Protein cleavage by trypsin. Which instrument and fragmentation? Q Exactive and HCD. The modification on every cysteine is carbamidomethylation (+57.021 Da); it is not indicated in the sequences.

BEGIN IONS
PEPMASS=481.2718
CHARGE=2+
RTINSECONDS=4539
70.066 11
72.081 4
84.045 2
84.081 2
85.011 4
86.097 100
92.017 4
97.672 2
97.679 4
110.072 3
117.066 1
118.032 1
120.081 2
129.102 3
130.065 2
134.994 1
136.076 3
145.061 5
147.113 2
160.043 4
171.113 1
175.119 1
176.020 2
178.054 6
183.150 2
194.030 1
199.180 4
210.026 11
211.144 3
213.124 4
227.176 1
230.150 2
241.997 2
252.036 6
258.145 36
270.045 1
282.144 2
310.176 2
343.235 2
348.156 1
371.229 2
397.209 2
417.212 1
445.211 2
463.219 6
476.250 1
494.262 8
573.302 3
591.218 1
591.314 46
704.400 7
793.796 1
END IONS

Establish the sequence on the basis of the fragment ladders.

The precursor ion at m/z 481.2718 carries charge 2+, so its neutral mass is 960.529 Da.

y series, read from the C-terminus, beginning at water plus a proton (19.018):
y1 147.113: +128.095 = K
y2 310.176: +163.063 = Y
y3 397.209: +87.033 = S
y4 494.262: +97.053 = P
y5 591.314: +97.052 = P
y6 704.400: +113.086 = L/I
How far from the last y ion to MH+? 257.14 = a gap, perhaps A + W, or E + K, or R + T

b series, N-terminal residue first, counted from a proton (1.007):
b2 145.061: +144.054 = a gap, perhaps G + S
b3 258.145: +113.084 = L/I
b4 371.229: +113.084 = L/I

Sequence with mass gaps: <144.054>LLPPSYK. L stands for leucine or isoleucine, which have the same mass.

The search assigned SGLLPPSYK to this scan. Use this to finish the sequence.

The gap of 144.054 is SG, calculated 144.053.
Whole peptide: calculated 960.528 Da, measured 960.529.

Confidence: secure
Peak labels: P immonium 70.066; K-NH3 immonium 84.081; L/I immonium 86.097; a2+ 117.066; y1-H2O+ 129.102; Y immonium 136.076; b2+ 145.061; y1+ 147.113; int. GL 171.113; int. LP-CO 183.150; int. LL-CO 199.180; int. LP 211.144; int. LL 227.176; a3+ 230.150; b3+ 258.145; int. PPS 282.144; y2+ 310.176; a4+ 343.235; int. PSY 348.156; b4+ 371.229; y3+ 397.209; int. PPSY 445.211; y4-H2O+ 476.250; y4+ 494.262; y5-H2O+ 573.302; y5+ 591.314; y6+ 704.400